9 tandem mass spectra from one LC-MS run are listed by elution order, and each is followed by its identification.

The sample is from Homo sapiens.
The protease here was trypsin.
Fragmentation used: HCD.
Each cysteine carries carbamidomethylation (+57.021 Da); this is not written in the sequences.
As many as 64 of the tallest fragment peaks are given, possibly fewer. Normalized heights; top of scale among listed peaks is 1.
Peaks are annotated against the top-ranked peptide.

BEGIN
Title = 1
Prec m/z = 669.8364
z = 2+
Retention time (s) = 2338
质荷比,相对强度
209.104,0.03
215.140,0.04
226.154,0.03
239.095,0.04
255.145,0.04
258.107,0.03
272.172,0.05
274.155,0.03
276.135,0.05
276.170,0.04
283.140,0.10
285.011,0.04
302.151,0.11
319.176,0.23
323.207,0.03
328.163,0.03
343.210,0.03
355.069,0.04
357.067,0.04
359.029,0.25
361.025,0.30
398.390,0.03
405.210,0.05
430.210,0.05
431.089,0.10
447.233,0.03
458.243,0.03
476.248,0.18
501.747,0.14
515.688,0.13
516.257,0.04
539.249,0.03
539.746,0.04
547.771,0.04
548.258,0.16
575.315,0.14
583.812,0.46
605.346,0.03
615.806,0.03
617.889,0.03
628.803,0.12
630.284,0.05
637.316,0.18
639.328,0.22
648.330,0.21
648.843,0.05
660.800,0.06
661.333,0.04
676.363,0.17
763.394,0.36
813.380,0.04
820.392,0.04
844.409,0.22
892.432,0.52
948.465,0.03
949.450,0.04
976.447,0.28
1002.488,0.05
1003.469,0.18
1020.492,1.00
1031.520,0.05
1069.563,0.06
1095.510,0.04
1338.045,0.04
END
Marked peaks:
  258.11 int QE
  302.15 b2-NH3
  319.18 b2
  405.21 y3
  430.21 b3-NH3
  447.23 b3
  458.24 y4-H2O
  476.25 y4
  501.75 y9-H2O++
  575.32 y5
  661.33 precursor-NH3++
  676.36 y6
  763.39 y7
  892.43 y8
  1002.49 y9-H2O
  1003.47 y9-NH3
  1020.49 y9
Sequence: [Carbamyl]-FKQESTVATER [0.98]
Modifications: carbamylation on the N-terminus
Calculated mass: 1337.6575 Da
Matched intensity: 45%
Species: Homo sapiens
Observed mass: 1337.658 Da

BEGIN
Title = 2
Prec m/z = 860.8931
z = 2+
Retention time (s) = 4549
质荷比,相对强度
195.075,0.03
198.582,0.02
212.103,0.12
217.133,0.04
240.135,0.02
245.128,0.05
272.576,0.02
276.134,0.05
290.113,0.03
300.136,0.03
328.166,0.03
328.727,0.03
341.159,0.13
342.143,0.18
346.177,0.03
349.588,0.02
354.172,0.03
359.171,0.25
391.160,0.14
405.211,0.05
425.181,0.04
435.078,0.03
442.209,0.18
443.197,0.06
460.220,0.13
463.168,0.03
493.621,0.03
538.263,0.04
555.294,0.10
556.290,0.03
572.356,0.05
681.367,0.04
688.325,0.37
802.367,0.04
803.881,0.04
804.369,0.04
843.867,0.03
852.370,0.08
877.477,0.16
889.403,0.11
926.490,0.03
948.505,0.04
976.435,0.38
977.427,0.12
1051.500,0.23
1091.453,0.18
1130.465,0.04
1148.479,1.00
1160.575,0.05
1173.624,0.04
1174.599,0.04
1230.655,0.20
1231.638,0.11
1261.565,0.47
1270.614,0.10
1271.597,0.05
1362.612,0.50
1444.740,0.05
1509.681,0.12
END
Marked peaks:
  195.08 b2-NH3
  212.10 b2
  217.13 int PF-CO
  245.13 int PF
  328.17 int PFT-H2O
  341.16 b3-H2O
  342.14 b3-NH3
  346.18 int PFT
  359.17 b3
  405.21 y3
  442.21 b4-H2O
  443.20 b4-NH3
  460.22 b4
  555.29 b5-H2O
  688.33 y6
  802.37 y7
  852.37 precursor-NH3++
  889.40 y8
  976.44 y9
  1091.45 y10
  1130.47 y11-H2O
  1148.48 y11
  1261.57 y12
  1362.61 y13
  1509.68 y14
Sequence: NPFTLGDSSNPGQ[Deamidated]TER [0.99]
Modifications: deamidation on Q13
Calculated mass: 1719.7700 Da
Matched intensity: 70%
Species: Homo sapiens
Observed mass: 1719.772 Da

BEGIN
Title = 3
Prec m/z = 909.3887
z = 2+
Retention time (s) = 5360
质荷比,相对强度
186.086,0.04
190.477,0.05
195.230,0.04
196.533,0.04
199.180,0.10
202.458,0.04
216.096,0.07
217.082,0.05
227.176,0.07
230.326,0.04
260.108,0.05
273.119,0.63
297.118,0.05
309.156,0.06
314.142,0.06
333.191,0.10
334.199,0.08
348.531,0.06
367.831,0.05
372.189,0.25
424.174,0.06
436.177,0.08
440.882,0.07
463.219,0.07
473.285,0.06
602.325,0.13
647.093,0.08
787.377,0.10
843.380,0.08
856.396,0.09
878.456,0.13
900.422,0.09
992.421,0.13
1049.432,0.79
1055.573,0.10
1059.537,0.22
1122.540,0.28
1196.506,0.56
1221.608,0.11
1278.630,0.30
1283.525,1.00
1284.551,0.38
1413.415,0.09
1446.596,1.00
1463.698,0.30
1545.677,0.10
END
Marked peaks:
  186.09 int GQ
  273.12 b3
  372.19 b4
  473.29 y5
  602.33 y6
  992.42 y9
  1049.43 y10
  1196.51 y11
  1283.53 y12
  1446.60 y13
  1545.68 y14
Sequence: SGQVYSFGCN[Deamidated]DEGALGR [0.99]
Modifications: deamidation on N10
Calculated mass: 1816.7686 Da
Matched intensity: 56%
Species: Homo sapiens
Observed mass: 1816.763 Da

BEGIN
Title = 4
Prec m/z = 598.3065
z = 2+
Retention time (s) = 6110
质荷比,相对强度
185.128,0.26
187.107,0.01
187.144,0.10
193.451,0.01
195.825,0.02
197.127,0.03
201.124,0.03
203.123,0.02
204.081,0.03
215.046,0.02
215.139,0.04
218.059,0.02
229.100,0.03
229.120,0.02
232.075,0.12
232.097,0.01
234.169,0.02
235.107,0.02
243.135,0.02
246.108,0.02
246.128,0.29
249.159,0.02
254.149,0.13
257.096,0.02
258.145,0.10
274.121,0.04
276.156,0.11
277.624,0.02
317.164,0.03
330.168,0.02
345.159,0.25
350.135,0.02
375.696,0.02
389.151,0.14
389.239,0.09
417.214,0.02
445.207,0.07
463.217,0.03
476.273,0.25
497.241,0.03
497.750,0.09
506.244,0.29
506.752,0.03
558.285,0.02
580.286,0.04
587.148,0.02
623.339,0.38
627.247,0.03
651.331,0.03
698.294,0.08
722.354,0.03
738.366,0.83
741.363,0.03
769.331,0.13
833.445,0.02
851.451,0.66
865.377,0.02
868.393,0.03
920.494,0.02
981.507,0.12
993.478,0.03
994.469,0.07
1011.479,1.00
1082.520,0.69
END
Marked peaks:
  185.13 b2
  201.12 int SL
  204.08 int AC-CO
  215.14 int LQ[Deamidated]-CO
  229.12 int LD
  232.08 int AC
  235.11 int FS
  243.14 int LQ[Deamidated]
  246.13 int CL-CO
  258.15 y2-H2O
  274.12 int CL
  276.16 y2
  317.16 a3
  330.17 int SLQ[Deamidated]
  345.16 b3
  350.14 int DFS
  389.15 int CLD
  389.24 y3
  463.22 int LDFS
  476.27 y4
  497.24 y8-H2O++
  506.24 y8++
  623.34 y5
  738.37 y6
  833.45 y7-H2O
  851.45 y7
  993.48 y8-H2O
  1011.48 y8
  1082.52 y9
Sequence: IACLDFSLQ[Deamidated]K [0.99]
Modifications: deamidation on Q9
Calculated mass: 1194.5955 Da
Matched intensity: 81%
Species: Homo sapiens
Observed mass: 1194.598 Da

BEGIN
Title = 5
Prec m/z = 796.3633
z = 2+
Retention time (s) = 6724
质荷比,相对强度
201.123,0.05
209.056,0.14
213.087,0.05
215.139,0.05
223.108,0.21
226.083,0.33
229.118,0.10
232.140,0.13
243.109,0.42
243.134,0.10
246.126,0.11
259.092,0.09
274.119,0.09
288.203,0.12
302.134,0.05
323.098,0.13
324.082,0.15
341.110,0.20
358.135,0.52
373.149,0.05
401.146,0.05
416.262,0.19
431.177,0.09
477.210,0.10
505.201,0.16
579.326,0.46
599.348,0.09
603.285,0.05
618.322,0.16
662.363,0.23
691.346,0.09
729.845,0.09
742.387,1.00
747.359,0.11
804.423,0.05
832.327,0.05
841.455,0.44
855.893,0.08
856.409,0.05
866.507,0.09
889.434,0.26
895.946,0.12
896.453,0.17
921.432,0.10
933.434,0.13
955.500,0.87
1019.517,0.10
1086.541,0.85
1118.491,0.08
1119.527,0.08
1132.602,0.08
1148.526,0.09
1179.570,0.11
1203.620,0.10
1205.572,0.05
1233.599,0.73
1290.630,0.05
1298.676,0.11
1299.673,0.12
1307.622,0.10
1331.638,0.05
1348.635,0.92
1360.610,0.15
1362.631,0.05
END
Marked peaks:
  226.08 b2-NH3
  243.11 b2
  288.20 y2
  341.11 b3-NH3
  358.14 b3
  416.26 y3
  477.21 a4
  505.20 b4
  579.33 y4
  729.85 y11-H2O++
  742.39 y5
  832.33 b7-NH3
  841.46 y6
  955.50 y7
  1086.54 y8
  1233.60 y9
  1348.64 y10
Sequence: NQDFMNVYYQIR picked at isotope +1 [0.90]
Modifications: none
Calculated mass: 1589.7297 Da
Matched intensity: 61%
Species: Homo sapiens
Observed mass: 1590.712 Da (M+1 peak)

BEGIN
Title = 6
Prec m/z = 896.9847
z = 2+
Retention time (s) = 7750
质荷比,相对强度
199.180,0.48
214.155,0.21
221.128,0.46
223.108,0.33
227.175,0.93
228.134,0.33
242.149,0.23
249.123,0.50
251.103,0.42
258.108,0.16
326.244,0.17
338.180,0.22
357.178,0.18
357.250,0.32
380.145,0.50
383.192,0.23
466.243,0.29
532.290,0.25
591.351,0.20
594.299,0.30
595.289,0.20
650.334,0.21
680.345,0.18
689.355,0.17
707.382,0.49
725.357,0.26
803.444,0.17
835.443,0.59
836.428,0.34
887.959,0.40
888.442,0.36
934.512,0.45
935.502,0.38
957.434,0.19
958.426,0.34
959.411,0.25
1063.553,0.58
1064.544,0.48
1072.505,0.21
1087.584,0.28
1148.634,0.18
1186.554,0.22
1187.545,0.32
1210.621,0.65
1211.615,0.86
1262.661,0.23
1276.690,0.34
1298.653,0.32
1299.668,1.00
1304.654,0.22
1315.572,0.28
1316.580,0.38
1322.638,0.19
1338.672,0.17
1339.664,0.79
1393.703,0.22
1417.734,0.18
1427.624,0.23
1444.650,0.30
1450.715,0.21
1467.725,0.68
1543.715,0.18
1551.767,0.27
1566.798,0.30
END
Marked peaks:
  199.18 a2
  227.18 b2
  326.24 b3
  338.18 y2
  357.18 int VQQ[Deamidated]
  466.24 y3
  594.30 y4
  707.38 y5
  725.36 y11-H2O++
  835.44 y6
  934.51 y7
  1063.55 y8
  1210.62 y9
  1211.62 y9 M+1
  1322.64 y10-NH3
  1339.66 y10
  1467.73 y11
  1566.80 y12
Sequence: ILVQQ[Deamidated]FEVQLQQYR [0.90]; ILVQQFEVQ[Deamidated]LQQYR [0.10]
These differ only in where the modification sits.
Modifications: deamidation on Q5
Calculated mass: 1791.9519 Da
Matched intensity: 38%
Species: Homo sapiens
Observed mass: 1791.955 Da

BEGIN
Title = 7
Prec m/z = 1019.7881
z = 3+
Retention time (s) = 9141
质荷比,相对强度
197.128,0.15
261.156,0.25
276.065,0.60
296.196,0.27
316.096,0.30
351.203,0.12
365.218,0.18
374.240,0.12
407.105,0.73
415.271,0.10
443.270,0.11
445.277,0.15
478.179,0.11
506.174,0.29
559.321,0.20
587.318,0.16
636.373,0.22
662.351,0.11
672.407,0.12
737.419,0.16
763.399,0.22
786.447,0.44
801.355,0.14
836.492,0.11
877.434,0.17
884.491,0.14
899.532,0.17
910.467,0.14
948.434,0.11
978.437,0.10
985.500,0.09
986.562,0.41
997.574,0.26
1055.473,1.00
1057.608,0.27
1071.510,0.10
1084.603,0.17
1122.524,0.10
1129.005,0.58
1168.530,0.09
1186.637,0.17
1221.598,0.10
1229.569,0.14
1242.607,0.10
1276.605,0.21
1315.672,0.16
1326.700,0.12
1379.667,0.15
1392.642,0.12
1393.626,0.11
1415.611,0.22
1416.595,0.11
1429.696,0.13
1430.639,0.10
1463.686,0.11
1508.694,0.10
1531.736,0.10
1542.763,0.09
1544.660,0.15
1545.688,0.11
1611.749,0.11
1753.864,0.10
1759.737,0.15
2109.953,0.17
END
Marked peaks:
  276.07 b2
  296.20 int VPV
  351.20 int PGPV
  407.11 b3
  478.18 a4
  506.17 b4
  662.35 y5
  763.40 y6
  801.36 b7
  910.47 y7
  948.43 b8
  978.44 y16++
  1055.47 y18++
  1129.01 y19++
  1276.61 y22++
  1415.61 y11
  1544.66 y12
  1759.74 y14
  2109.95 y18
Sequence: DCMVPVVFPGPVSQEGCCQFTCELLK [0.90]
Modifications: only the fixed ones
Calculated mass: 3056.3574 Da
Matched intensity: 44%
Species: Homo sapiens
Observed mass: 3056.342 Da

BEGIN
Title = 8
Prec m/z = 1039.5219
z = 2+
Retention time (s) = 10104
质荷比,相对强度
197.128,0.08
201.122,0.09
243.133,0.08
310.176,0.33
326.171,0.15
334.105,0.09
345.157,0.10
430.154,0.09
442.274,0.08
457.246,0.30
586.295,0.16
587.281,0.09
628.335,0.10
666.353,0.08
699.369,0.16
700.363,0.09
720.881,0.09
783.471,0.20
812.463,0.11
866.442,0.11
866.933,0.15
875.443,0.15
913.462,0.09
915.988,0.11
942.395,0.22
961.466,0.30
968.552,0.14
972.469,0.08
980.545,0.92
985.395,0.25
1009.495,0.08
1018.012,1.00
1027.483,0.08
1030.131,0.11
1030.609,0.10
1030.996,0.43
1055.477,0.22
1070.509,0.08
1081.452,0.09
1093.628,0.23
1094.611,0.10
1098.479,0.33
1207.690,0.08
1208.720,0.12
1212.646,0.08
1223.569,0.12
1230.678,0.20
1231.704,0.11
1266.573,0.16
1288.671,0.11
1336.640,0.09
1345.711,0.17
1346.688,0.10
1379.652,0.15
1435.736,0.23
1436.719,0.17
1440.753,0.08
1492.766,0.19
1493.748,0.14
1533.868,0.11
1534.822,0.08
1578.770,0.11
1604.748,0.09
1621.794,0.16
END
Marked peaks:
  243.13 int LE
  310.18 y2
  430.15 int GDQE
  457.25 y3
  586.30 y4
  699.37 y5
  812.46 y6
  866.44 y14-H2O++
  866.93 y14-NH3++
  875.44 y14++
  961.47 y16++
  980.55 y8
  985.40 b8
  1031.00 precursor-NH3++
  1081.45 b9-NH3
  1093.63 y9
  1098.48 b9
  1230.68 y10
  1266.57 b11
  1345.71 y11
  1379.65 b12
  1492.77 b13
  1604.75 b14-NH3
  1621.79 b14
Sequence: [Carbamyl]-IGDQEFDHLPALLEFYK [0.99]
Modifications: carbamylation on the N-terminus
Calculated mass: 2077.0157 Da
Matched intensity: 50%
Species: Homo sapiens
Observed mass: 2077.029 Da

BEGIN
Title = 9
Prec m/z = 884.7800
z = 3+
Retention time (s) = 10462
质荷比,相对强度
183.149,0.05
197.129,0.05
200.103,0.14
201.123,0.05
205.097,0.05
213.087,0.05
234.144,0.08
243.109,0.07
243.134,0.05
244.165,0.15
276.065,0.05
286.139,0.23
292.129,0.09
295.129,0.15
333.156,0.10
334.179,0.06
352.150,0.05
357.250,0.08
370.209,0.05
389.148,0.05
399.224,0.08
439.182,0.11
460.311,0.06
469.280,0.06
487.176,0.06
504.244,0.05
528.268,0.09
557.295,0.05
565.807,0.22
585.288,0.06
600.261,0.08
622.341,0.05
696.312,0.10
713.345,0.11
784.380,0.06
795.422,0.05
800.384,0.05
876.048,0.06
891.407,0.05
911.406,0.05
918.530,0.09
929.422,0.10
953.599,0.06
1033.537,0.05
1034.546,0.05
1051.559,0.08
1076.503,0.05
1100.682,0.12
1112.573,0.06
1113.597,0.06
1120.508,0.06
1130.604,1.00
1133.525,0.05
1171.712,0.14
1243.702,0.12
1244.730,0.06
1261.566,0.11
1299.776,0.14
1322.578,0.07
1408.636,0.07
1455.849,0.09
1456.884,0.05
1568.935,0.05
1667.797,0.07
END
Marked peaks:
  201.12 int LS
  205.10 int FG
  213.09 int PD
  234.14 y2
  243.11 b2
  333.16 int FGQ
  460.31 y4
  487.18 b4
  557.30 y11-NH3++
  565.81 y11++
  600.26 b5
  622.34 y12++
  696.31 b6-NH3
  713.35 b6
  800.38 b7
  911.41 b8-H2O
  918.53 y9
  929.42 b8
  1033.54 y10
  1034.55 y10 M+1
  1076.50 b9
  1130.60 y11
  1133.53 b10
  1243.70 y12
  1261.57 b11
  1408.64 b12
Sequence: NQEDLLSEFGQFLPDANSSVLLSK picked at isotope +1 [0.90]
Modifications: none
Calculated mass: 2650.3126 Da
Matched intensity: 49%
Species: Homo sapiens
Observed mass: 2651.318 Da (M+1 peak)